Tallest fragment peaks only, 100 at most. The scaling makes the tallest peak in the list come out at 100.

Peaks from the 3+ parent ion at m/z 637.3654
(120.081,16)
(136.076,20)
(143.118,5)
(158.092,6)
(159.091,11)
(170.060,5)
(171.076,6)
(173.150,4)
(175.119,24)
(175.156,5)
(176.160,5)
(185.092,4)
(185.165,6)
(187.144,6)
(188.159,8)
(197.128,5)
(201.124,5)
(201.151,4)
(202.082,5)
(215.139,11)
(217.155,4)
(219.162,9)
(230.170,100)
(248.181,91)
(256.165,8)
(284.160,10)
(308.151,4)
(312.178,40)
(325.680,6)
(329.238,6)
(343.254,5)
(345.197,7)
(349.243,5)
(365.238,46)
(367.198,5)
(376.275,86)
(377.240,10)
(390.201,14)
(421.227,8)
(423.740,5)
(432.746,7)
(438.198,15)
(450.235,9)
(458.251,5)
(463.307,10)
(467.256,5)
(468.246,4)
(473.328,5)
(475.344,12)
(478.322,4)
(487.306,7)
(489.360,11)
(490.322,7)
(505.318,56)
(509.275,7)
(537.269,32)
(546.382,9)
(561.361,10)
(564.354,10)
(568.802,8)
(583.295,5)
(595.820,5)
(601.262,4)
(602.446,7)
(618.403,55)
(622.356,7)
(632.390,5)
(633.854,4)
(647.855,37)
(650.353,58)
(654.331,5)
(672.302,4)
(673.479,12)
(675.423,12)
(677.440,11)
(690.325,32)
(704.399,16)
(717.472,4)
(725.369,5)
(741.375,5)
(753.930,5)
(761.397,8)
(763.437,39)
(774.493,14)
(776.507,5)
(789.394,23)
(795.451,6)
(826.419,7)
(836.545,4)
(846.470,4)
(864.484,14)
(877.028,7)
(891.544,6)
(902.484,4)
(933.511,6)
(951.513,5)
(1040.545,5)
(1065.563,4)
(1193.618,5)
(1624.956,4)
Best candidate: [+229.1629]-C[+57.0215]FLLTSNAGVIEK[+229.1629]
How sure: 99%
Not ruled out: none
Molecular formula: C80[13C]8H146N18[15N]2O24S
Calculated monoisotopic mass: 1909.0749 Da
Organism: Homo sapiens
Observed mass: 1909.074 Da
Order not shown by the fragments: none
Peaks accounted for:
| m/z | ion |
|---|---|
| 120.081 | F immonium |
| 230.170 | intact tag |
| 376.275 | y1 |
| 390.201 | b1 |
| 487.306 | y2-H2O |
| 505.318 | y2 |
| 509.275 | a2 |
| 537.269 | b2 |
| 618.403 | y3 |
| 622.356 | a3 |
| 650.353 | b3 |
| 717.472 | y4 |
| 763.437 | b4 |
| 774.493 | y5 |
| 846.470 | b5-H2O |
| 864.484 | b5 |
| 933.511 | b6-H2O |
| 951.513 | b6 |
| 1065.563 | b7 |
| 1193.618 | b9 |

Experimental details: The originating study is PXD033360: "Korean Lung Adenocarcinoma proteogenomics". The sample was sourced from Homo sapiens. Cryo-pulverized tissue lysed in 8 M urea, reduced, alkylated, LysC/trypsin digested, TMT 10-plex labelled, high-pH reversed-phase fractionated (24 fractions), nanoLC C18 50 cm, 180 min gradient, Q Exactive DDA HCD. enzyme=trypsin. How were the spectra acquired? On Q Exactive, using HCD.